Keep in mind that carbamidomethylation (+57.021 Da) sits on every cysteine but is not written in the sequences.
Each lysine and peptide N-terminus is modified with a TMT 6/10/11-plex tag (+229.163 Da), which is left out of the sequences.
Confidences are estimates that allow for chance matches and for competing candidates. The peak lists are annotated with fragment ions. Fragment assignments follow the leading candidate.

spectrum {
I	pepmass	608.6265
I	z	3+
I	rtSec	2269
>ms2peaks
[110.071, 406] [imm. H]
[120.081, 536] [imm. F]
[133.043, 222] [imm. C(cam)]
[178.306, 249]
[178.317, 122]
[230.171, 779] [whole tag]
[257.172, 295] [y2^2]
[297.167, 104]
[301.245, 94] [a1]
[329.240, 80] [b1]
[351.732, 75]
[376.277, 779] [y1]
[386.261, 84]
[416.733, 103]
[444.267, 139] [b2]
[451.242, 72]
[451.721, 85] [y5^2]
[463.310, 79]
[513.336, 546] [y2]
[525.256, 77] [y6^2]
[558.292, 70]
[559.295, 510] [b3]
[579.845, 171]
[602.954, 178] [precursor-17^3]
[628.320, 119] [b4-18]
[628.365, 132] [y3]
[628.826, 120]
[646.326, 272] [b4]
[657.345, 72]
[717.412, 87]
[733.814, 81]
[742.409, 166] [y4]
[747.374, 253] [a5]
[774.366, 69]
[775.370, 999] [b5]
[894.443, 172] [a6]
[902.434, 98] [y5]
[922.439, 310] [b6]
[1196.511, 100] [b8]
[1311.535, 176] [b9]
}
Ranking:
  VDDSEFCNDHK, probability 99%
Modifications: only the fixed ones
Elemental formula: C71[13C]8H120N18[15N]2O27S
Matched intensity: 83%
Cleavages seen: 10 of 10
Residues whose order the peaks leave open: none

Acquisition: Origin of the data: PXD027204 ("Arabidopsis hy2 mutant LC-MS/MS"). The sample was sourced from Arabidopsis thaliana. Seedlings lysed in urea/SDS buffer, FASP digestion, TMT6 labelling, offline pre-fractionation on Ultimate 3000, nano-LC-MS/MS on Orbitrap Fusion Lumos with EASY-nLC; Proteome Discoverer 2.1 and Scaffold Q+. Recorded for this sample: strain: Col-4; material: seedlings; genotype: wild type; medium: half-strength Murashige and Skoog, 1% sucrose, agar; fraction: 5. Digestion protease: trypsin. Instrument used: Orbitrap Fusion Lumos. Fragmentation used: HCD.